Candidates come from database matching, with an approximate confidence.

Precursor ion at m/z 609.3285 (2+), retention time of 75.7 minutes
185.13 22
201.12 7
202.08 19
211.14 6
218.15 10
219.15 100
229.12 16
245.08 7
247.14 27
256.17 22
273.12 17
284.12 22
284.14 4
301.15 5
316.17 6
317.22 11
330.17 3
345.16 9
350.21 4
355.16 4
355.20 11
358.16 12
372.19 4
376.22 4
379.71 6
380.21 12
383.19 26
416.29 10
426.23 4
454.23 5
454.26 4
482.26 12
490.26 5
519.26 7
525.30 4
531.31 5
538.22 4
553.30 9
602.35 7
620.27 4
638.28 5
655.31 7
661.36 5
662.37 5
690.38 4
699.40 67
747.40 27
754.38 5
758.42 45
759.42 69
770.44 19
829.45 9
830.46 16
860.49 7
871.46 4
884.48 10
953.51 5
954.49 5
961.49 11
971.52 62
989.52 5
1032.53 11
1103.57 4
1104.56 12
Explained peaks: 218.15 y2 +AK; 317.22 y3 +V; 416.29 y4 +V; 531.31 y5 +D; 602.35 y6 +A; 699.40 y7 +P; 350.21 y7++; 770.44 y8 +A; 884.48 y9 +N; 971.52 y10 +S; 247.14 b2 +FV; 519.26 b5 +SNA; 201.12 y2-NH3; 953.51 y10-H2O; 954.49 y10-NH3; 316.17 b3-H2O; 219.15 a2; 202.08 int SN; 273.12 int SNA; 284.12 int PAD; 301.15 int VSN; 355.16 int APAD; 372.19 int VSNA; 383.19 int PADV; 482.26 int PADVV; 553.30 int PADVVA
Match: FVSNAPADVVAK, 99%
Calculated monoisotopic mass: 1216.6452 Da; Error: -2.2 ppm; Share of listed intensity explained: 54%; Bonds covered: 9 of 11; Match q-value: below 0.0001; Protein match: Valine--tRNA ligase (valS, Q8KC74); Residues: 867-878; Taxon: Chlorobaculum tepidum; Residues whose order the peaks leave open: F1-V2, A11-K12
Another precursor seems to contribute: IAAMAPGSSAAIR [z=2] - 185.13 b2; 256.17 b3; 661.36 y7; 758.42 y8; 829.45 y9

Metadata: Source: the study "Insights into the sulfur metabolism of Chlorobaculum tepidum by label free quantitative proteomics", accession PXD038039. Organism of origin: Chlorobaculum tepidum TLS. The sample: material: whole cell lysate; time: 40 hours post incubation. Proteins were digested with trypsin. MS/MS fragmentation: HCD.